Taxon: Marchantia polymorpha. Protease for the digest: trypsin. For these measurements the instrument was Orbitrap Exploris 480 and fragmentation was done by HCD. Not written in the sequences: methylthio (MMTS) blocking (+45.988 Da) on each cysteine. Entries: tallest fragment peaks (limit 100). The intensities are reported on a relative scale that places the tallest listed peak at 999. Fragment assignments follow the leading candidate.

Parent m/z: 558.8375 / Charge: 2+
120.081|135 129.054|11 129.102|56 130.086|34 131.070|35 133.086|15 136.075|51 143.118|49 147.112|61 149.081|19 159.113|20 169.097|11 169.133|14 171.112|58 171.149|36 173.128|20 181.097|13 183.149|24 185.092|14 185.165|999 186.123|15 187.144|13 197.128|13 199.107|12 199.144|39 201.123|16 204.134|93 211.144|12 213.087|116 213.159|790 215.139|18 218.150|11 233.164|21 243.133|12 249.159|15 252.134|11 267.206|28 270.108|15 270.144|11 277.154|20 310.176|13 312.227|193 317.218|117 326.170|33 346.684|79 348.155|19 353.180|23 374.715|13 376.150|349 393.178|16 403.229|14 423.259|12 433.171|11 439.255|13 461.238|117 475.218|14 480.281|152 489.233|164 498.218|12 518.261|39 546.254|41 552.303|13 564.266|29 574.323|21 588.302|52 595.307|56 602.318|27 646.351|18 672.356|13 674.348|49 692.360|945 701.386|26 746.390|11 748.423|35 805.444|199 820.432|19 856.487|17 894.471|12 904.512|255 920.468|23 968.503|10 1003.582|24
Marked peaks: 147.112 -> y_1 +K, 204.134 -> y_2 +G, 317.218 -> y_3 +L, 480.281 -> y_4 +Y, 595.307 -> y_5 +D, 692.360 -> y_6 +P, 346.684 -> y_6++, 805.444 -> y_7 +I, 403.229 -> y_7++, 904.512 -> y_8 +V, 1003.582 -> y_9 +V, 213.159 -> b_2 +LV, 312.227 -> b_3 +V, 129.102 -> y_1-H2O, 130.086 -> y_1-NH3, 186.123 -> y_2-H2O, 674.348 -> y_6-H2O, 185.165 -> a_2, 143.118 -> internal-LG-CO, 171.112 -> internal-LG, 171.149 -> internal-VV-CO, 183.149 -> internal-IP-CO, 185.092 -> internal-PD-CO, 199.144 -> internal-VV, 211.144 -> internal-IP, 213.087 -> internal-PD, 249.159 -> internal-YL-CO, 277.154 -> internal-YL, 326.170 -> internal-IPD, 376.150 -> internal-PDY, 489.233 -> internal-IPDY, 546.254 -> internal-PDYLG, 136.075 -> immonium Y
Best hit: LVVIPDYLGK (confidence 99%)
Mods: none | Formula: C54H89N11O14 | Calculated monoisotopic mass: 1115.6590 Da | Precursor error: +1.3 ppm | Intensity explained: 82% | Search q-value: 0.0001 | Order not shown by the fragments: none